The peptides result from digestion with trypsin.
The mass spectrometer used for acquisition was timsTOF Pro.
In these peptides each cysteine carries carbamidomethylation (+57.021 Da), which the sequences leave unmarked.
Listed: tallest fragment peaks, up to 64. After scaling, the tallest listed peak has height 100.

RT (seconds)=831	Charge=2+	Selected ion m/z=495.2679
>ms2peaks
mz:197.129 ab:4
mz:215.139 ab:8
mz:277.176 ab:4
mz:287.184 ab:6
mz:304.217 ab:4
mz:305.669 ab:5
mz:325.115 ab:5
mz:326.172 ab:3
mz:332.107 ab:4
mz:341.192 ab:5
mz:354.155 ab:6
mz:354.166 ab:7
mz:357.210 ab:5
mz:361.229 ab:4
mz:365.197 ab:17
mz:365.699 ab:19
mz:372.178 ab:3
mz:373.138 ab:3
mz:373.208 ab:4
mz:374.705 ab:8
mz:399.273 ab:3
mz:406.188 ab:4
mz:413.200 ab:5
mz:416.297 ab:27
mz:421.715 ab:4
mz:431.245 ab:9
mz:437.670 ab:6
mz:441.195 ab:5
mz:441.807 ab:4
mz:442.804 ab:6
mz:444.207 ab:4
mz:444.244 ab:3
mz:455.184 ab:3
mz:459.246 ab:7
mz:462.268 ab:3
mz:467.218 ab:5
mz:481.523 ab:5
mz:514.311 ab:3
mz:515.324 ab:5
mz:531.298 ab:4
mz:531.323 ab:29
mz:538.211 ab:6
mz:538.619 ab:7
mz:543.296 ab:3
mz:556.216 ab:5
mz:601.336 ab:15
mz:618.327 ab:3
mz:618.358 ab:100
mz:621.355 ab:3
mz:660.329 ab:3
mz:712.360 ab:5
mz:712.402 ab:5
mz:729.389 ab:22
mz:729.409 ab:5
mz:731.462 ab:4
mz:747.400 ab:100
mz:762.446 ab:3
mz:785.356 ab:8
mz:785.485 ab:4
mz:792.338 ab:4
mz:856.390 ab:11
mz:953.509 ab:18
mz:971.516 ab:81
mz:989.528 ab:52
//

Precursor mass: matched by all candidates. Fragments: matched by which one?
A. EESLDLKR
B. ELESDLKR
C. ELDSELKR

Chosen: B (ELESDLKR). Matched b and y ions per candidate: 2 for A, 5 for B and 2 for C.

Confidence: 0.99
Peak assignments: 215.139 is a2, 332.107 is int ESD, 354.166 is b3-H2O, 357.210 is int DLK, 365.197 is y6-H2O++, 372.178 is b3, 399.273 is y3-NH3, 416.297 is y3, 441.195 is b4-H2O, 444.244 is int SDLK, 531.323 is y4, 601.336 is y5-NH3, 618.358 is y5, 729.389 is y6-H2O, 747.400 is y6, 989.528 is parent